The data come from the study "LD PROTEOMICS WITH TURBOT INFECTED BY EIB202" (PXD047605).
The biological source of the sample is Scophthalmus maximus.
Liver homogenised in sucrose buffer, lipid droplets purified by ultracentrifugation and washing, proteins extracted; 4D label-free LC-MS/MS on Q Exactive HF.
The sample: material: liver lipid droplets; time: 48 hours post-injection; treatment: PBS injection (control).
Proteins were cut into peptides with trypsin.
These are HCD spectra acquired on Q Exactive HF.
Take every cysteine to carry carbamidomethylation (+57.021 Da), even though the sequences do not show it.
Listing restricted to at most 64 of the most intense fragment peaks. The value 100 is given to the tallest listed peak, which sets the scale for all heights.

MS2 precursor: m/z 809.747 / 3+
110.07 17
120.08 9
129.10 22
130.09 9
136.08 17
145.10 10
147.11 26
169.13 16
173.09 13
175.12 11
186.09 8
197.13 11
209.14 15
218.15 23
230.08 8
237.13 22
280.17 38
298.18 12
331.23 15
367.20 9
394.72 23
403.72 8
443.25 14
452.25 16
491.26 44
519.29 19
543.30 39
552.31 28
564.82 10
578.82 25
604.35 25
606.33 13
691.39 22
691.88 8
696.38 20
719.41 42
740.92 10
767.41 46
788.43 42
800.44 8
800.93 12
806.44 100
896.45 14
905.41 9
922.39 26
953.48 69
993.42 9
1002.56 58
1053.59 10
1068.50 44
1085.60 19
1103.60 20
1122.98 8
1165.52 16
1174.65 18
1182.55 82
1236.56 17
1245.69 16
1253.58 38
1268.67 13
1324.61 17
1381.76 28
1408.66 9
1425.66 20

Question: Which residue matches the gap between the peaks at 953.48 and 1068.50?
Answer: They sit 115.02 apart, and that matches aspartate (D) (residue mass 115.03).

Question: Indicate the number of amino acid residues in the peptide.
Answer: Residue count: 23.

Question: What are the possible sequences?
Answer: KGGYLSISPVTAANDGEYLCLAK - very high

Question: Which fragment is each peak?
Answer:
b8 806.44
y10 1182.55
y8 953.48
b10 1002.56
y6 767.41
y4 491.26
y9 1068.50
b7 719.41
b8-H2O 788.43
b11-H2O²⁺ 543.30
y11 1253.58
int ISP-H2O 280.17
b11²⁺ 552.31
y1 147.11
b12-H2O²⁺ 578.82
y5 604.35
y2 218.15
b8-H2O²⁺ 394.72
y1-H2O 129.10
y13 1425.66
b11 1103.60
b11-H2O 1085.60
b5 519.29
b12 1174.65
y12 1324.61
immonium Y 136.08
y11-NH3 1236.56
int PV-CO 169.13
y10-NH3 1165.52
b13 1245.69
b9²⁺ 452.25
y3 331.23
b9-H2O²⁺ 443.25
y7 896.45
int TA 173.09
b6 606.33
int ISP 298.18
int PV 197.13
int TA-CO 145.10
y1-NH3 130.09
b8²⁺ 403.72
int AN 186.09
int ND 230.08

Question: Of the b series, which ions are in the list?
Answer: b5, b6, b7, b8, b9, b10, b11, b12 and b13.